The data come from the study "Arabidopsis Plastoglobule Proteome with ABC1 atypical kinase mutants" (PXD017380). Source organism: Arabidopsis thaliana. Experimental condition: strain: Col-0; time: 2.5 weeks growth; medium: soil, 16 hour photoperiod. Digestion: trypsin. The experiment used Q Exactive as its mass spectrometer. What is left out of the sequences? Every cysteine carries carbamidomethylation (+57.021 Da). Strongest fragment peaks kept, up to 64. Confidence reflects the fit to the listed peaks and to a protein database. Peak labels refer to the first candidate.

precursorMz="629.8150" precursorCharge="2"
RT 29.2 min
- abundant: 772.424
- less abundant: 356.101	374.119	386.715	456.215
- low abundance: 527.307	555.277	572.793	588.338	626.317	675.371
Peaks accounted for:
588.338: y6
675.371: y7
772.424: y8
386.715: y8++
374.119: b3
555.277: internal-PSGVDV
Sequence: EDEIPSGVDVAK
Match confidence: probable
Modifications: none | Elemental formula: C53H87N13O22 | Monoisotopic mass: 1257.6089 Da | Error: +5.2 ppm | Share of listed intensity explained: 80% | Bond coverage: 4 of 11 | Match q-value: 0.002 | Source protein: Plastocyanin major isoform, chloroplastic (DRT112, P42699) | Residues: 111-122 | Species: Arabidopsis thaliana | Precursor neutral mass: 1257.615 Da | Order not fixed by the main ion series: E1-E3, G7-K12